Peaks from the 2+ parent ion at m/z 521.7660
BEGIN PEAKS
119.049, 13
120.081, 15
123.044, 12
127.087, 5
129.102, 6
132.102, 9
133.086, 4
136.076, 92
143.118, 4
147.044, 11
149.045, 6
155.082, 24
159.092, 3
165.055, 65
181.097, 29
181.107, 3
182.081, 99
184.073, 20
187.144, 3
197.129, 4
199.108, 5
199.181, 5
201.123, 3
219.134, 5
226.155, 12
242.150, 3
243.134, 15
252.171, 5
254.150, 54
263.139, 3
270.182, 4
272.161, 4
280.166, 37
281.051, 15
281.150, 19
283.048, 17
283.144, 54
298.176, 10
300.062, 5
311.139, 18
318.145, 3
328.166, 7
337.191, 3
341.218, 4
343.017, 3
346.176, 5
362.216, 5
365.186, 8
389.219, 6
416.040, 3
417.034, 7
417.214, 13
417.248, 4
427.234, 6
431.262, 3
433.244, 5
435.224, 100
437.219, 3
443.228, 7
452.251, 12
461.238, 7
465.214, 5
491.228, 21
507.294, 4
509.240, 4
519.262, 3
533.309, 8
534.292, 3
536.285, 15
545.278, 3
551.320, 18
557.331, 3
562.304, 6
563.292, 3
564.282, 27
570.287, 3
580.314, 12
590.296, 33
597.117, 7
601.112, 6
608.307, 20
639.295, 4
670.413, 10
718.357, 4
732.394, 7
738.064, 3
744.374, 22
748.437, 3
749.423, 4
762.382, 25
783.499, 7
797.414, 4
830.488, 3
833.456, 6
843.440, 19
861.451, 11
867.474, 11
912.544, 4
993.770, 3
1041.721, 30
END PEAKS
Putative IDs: {"YFPTVPGVY": "99%"}
Formula: C53H71N9O13
Calculated monoisotopic mass: 1041.5171 Da
Error: +0.3 ppm
Matched intensity: 61%
Bonds covered: 5 of 8
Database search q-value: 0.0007
Observed mass: 1041.517 Da
Stretches of unproven order: Y1-F2, P3-T4, P6-G7
Labelled peaks: 435.224: y4, 182.081: y1, 136.076: imm(Y), 254.150: int VPG, 283.144: a2, 280.166: int PTV-H2O, 590.296: b5-H2O, 181.097: int PT-H2O, 762.382: b7, 155.082: int PG, 744.374: b7-H2O, 491.228: b4-H2O, 608.307: b5, 843.440: b8-H2O, 281.150: y2, 551.320: int PTVPGV, 311.139: b2, 120.081: imm(F), 417.214: y4-H2O, 580.314: a5, 452.251: int PTVPG, 861.451: b8, 298.176: int PTV, 328.166: int FPT-H2O, 732.394: y7, 833.456: a8, 346.176: int FPT, 199.108: int PT, 127.087: int PG-CO, 197.129: int VP, 509.240: b4, 534.292: y5, 263.139: y2-H2O, 201.123: int TV

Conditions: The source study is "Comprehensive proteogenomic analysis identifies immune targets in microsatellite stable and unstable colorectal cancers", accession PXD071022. Sample source (organism): Homo sapiens. Conditions of this sample: material: primary tumor tissue (colon); clinical group: colorectal adenocarcinoma; extract: HLA class I peptides (W6/32 immunoprecipitation). Take into account that no protease digestion was applied to these peptides. Instrument of acquisition: Orbitrap Ascend.